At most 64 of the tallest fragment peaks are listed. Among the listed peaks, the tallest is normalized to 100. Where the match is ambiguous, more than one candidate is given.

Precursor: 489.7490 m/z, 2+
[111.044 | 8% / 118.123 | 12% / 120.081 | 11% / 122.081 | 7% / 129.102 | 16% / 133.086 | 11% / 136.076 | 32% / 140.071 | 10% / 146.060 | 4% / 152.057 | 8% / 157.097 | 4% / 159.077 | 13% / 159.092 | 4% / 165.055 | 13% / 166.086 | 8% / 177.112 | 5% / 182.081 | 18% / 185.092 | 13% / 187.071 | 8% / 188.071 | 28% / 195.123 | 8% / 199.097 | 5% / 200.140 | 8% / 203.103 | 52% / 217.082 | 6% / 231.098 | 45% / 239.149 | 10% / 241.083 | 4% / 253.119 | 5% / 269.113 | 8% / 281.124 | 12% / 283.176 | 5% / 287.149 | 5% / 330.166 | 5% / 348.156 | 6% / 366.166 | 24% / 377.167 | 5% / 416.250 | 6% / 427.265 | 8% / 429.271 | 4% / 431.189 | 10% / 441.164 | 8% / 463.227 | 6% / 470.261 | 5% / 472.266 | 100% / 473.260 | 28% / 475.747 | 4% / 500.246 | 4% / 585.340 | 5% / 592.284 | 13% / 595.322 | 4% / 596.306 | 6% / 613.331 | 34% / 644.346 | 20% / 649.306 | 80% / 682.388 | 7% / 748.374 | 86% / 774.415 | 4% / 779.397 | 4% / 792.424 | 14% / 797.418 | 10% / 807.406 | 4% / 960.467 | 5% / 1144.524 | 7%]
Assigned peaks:
ion	m/z
imm(Y)	136.08
a2	159.08
y1	182.08
b4-17^2	185.09
b2	187.07
y2	269.11
y3-18	348.16
y3	366.17
internal-AKNL	427.27
b5	500.25
a6	585.34
b6-18	595.32
b6-17	596.31
b6	613.33
y7-18	774.42
y7	792.42
b8	797.42
Top hit: GEAKNLPSY
P(correct): 99%
Modifications: none
Calculated monoisotopic mass: 977.4818 Da
Mass error: +1.7 ppm
Share of listed intensity explained: 23%
Source protein: Ras GTPase-activating protein 3 (RASA3, Q14644)
Protein positions: 19-27
Stretches of unproven order: G1-E2, A3-N5

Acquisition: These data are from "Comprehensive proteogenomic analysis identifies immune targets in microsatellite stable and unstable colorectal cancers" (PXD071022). The biological material was derived from Homo sapiens. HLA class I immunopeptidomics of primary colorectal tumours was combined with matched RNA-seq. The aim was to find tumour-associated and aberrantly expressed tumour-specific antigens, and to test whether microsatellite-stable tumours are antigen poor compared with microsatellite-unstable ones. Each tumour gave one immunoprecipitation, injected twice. Conditions of this sample: material: primary tumor tissue (sigmoid colon); clinical group: colon adenocarcinoma; extract: HLA class I peptides (W6/32 immunoprecipitation). Proteolytic digestion was not part of the sample preparation. The data come from Orbitrap Ascend.